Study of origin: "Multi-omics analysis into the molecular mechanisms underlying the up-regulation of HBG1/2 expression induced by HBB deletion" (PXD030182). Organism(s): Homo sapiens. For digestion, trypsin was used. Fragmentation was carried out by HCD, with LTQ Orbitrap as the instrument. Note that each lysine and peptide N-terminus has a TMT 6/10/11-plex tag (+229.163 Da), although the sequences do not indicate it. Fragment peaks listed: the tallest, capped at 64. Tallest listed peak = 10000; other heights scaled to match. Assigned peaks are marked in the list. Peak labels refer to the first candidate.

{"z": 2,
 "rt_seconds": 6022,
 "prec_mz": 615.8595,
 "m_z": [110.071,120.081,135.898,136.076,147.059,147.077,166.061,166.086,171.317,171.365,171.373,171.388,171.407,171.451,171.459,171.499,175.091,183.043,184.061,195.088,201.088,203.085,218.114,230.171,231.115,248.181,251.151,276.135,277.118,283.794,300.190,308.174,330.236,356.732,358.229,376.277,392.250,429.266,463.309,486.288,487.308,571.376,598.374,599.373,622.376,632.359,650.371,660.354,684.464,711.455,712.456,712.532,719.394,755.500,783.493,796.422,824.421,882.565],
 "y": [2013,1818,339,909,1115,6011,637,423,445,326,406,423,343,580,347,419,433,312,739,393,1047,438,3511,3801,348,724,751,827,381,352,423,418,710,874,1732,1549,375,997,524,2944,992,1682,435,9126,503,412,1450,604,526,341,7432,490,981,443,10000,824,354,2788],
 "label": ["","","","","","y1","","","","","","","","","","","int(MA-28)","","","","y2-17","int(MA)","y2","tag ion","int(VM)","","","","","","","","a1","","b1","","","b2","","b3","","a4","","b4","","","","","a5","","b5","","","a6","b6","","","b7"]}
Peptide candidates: {"QAGLLAVMAQ": "confident, 99%"}
Chemical formula: C51[13C]4H96N13[15N]O15S; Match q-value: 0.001; Protein's organism: Homo sapiens